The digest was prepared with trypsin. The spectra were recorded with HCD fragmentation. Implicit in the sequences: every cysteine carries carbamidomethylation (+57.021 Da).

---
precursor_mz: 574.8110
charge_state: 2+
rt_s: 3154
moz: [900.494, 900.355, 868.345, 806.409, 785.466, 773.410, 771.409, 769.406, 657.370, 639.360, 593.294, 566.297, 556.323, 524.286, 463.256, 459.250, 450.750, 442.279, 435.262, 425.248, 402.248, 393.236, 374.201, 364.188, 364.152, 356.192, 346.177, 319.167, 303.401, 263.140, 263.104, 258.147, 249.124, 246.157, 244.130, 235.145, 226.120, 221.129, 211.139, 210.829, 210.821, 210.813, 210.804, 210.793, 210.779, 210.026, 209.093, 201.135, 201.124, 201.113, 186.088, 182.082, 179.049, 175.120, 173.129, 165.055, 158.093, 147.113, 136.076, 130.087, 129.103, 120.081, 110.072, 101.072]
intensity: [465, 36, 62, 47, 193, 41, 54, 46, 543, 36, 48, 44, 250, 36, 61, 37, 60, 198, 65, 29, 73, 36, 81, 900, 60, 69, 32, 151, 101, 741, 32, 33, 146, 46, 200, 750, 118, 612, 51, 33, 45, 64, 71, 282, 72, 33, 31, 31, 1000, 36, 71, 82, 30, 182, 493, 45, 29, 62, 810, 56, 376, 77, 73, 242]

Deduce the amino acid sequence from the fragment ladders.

The precursor, m/z 574.8110 with charge state 2+, has neutral mass 1147.607 Da.

y ladder from the C-terminus, baseline water + proton = 19.018:
y1 175.120: +156.102 = R
y2 246.157: +71.037 = A
y4 442.279: +196.122 = a gap (could be P + V, in either order)
y5 556.323: +114.044 = N
y6 657.370: +101.047 = T
y7 785.466: +128.096 = K
y8 900.494: +115.028 = D
What is left from the last y ion to MH+: 248.12 = a gap (could be F + T, in either order)

b series, N-terminal end first, starting from the mass of a proton (1.007):
b2 249.124: +248.117 = a gap (could be F + T, in either order)
b3 364.152: +115.028 = D
b5 593.294: +229.142 = a gap (could be K + T, in either order)

The steps fix (248.117 Da)DKTN(196.122 Da)AR, where a mass stands for residues that they leave open.

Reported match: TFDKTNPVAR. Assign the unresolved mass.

- TF: calculated 248.116, observed 248.117
- PV: calculated 196.121, observed 196.122
The whole peptide comes to 1147.599 Da, against 1147.607 measured.

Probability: 0.99
Annotation:
120.081: imm. F
158.093: y(1)-NH3
175.120: y(1)
221.129: a(2)
246.157: y(2)
249.124: b(2)
364.152: b(3)
393.236: y(7)²⁺
425.248: y(4)-NH3
442.279: y(4)
450.750: y(8)²⁺
524.286: y(9)²⁺
556.323: y(5)
566.297: p-NH3²⁺
593.294: b(5)
639.360: y(6)-H2O
657.370: y(6)
785.466: y(7)
900.494: y(8)